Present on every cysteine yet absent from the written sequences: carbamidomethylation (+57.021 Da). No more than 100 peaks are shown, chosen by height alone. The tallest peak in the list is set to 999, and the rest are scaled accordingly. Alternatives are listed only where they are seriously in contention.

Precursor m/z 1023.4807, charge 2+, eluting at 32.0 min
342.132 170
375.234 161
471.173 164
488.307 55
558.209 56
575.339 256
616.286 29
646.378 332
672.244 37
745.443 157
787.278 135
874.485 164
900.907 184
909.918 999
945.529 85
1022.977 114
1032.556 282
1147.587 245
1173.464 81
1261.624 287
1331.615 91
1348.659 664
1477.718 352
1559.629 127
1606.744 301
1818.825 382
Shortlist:
1. LNPDEESNDSAEVASIDIK: confident
Modified residues: none
Chemical formula: C84H136N22O37
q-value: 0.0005
From protein: F24J5.3 (F14K14.16, Q9S7X9)
Residues: 82-100
Taxon: Arabidopsis thaliana
Measured neutral mass: 2044.947 Da
Matched peaks: int(PDE) 342.132 | int(PDEE) 471.173 | y_4 488.307 | y_5 575.339 | y_6 646.378 | int(PDEESN) 672.244 | y_7 745.443 | y_8 874.485 | y_17-H2O^2+ 900.907 | y_17^2+ 909.918 | y_9 945.529 | y_10 1032.556 | y_11 1147.587 | y_12 1261.624 | y_13-NH3 1331.615 | y_13 1348.659 | y_14 1477.718 | y_15 1606.744 | y_17 1818.825

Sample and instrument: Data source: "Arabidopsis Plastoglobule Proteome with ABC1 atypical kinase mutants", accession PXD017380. The sample was taken from Arabidopsis thaliana. Peptides were generated by digestion with trypsin. For these measurements the instrument was Q Exactive.